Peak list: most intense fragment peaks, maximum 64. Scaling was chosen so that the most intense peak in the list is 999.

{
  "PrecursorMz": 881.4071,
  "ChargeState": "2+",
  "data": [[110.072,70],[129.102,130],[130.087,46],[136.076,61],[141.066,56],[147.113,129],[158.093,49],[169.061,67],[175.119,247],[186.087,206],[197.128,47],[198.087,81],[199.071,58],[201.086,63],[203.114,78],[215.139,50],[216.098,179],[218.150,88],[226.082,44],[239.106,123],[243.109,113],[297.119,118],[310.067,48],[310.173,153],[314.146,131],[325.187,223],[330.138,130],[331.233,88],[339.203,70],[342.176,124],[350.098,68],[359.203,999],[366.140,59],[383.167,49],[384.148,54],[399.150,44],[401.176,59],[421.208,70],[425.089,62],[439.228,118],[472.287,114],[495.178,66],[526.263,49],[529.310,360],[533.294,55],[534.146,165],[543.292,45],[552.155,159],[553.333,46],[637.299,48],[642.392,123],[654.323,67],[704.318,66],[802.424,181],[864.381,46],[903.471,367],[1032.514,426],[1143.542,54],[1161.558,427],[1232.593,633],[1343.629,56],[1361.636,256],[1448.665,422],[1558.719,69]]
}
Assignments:
y1 +R: 175.119
y3 +PS: 359.203
y4 +L: 472.287
y5 +G: 529.310
y6 +L: 642.392
y7 +C[+57.0215]: 802.424
y8 +T: 903.471
y9 +E: 1032.514
y10 +E: 1161.558
y11 +A: 1232.593
y12 +E: 1361.636
y13 +S: 1448.665
b2 +AN: 186.087
b3 +Q: 314.146
b4 +S: 401.176
y3-NH3: 342.176
y10-H2O: 1143.542
y12-H2O: 1343.629
y14-H2O: 1558.719
b2-NH3: 169.061
b3-NH3: 297.119
b4-H2O: 383.167
b4-NH3: 384.148
a2: 158.093
internal QS-H2O: 198.087
internal EA: 201.086
internal QS: 216.098
internal NQ: 243.109
internal NQS: 330.138
Sequences that fit:
1) ANQSEAEETC[+57.0215]LGLPSR: near certain, 99%
Elemental formula: C70H116N22O29S
Error: -0.2 ppm
Share of listed intensity explained: 69%
Bond coverage: 13 of 15
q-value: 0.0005

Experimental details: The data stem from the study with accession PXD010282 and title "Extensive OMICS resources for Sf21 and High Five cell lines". Species listed for the study: Spodoptera frugiperda and Trichoplusia ni. Conditions of this sample: strain: Sf21; material: cells; extract: tryptic peptides, high pH reversed-phase prefractionated; method: MaxQuant Andromeda peak list, HCD FTMS. enzyme=trypsin. The peak lists were processed by MaxQuant, which moves fragments of known charge to their 1+ m/z.